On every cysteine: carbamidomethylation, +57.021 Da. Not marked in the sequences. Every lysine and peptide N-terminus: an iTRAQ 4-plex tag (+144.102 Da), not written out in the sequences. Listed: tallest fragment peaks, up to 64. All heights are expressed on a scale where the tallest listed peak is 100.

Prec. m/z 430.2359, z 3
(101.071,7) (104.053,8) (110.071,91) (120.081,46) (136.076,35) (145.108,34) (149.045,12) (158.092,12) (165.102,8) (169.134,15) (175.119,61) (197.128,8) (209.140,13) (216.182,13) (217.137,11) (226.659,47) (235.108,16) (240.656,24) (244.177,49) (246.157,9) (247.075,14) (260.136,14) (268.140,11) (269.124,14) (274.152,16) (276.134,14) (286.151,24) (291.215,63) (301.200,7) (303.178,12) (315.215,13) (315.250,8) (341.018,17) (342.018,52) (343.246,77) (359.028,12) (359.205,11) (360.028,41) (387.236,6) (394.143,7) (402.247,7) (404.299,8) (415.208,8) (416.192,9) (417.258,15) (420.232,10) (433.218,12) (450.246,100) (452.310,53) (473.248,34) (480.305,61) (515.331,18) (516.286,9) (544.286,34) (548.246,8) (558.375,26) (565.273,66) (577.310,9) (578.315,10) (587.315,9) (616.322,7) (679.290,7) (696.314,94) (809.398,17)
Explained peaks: 175.119 [y1+], 303.178 [y2+], 450.246 [y3+], 565.273 [y4+], 696.314 [y5+], 809.398 [y6+], 244.177 [b1+], 343.246 [b2+], 480.305 [b3+], 240.656 [b3++], 420.232 [b6++], 158.092 [y1-NH3+], 286.151 [y2-NH3+], 433.218 [y3-NH3+], 548.246 [y4-NH3+], 679.290 [y5-NH3+], 216.182 [a1+], 315.250 [a2+], 452.310 [a3+], 247.075 [internal-MD], 276.134 [internal-FQ], 394.143 [internal-MDF], 101.071 [immonium Q], 104.053 [immonium M], 110.071 [immonium H], 120.081 [immonium F], 145.108 [cleaved tag]
Possible peptides:
1. VVHIMDFQR: 99%
PTMs: only the fixed ones; Chemical formula: C55[13C]3H93N16[15N]O14S; Monoisotopic mass: 1287.6880 Da; Mass error: -1.6 ppm; Intensity explained: 59%; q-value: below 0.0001; Precursor neutral mass: 1287.686 Da

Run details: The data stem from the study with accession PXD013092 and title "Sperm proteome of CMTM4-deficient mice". The biological material was derived from Mus musculus. Sample conditions: material: sperm; itraq mix: Cmtm4 knockout and wild type. Protein cleavage by trypsin. Run on Q Exactive.